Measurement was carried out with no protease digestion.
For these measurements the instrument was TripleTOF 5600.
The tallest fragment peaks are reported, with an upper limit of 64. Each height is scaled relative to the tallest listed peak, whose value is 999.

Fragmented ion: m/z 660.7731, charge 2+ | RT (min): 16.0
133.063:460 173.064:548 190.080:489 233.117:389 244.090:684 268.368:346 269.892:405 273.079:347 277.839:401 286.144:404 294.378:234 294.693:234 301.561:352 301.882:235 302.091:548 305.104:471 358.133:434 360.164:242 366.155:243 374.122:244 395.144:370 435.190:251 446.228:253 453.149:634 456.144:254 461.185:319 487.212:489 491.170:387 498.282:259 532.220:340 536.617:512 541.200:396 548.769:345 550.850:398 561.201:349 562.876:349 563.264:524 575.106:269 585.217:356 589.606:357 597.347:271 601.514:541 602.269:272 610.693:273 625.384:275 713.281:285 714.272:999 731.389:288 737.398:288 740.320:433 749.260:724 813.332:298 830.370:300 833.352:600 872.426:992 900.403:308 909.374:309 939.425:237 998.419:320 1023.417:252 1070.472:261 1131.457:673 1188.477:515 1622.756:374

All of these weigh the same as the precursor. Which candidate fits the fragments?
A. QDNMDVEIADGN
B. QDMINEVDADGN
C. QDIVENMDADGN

Answer: B, QDMINEVDADGN. Matched b and y ions by option: 7 for A, 10 for B and 8 for C.

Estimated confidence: confident
Explained peaks:
y1	133.063
y2	190.080
y3	305.104
y5	491.170
y8	833.352
b2	244.090
b5	602.269
b7	830.370
b10	1131.457
b11	1188.477
y4-18	358.133
b5-17	585.217
b6-18	713.281
b6-17	714.272
b7-17	813.332
b9-18	998.419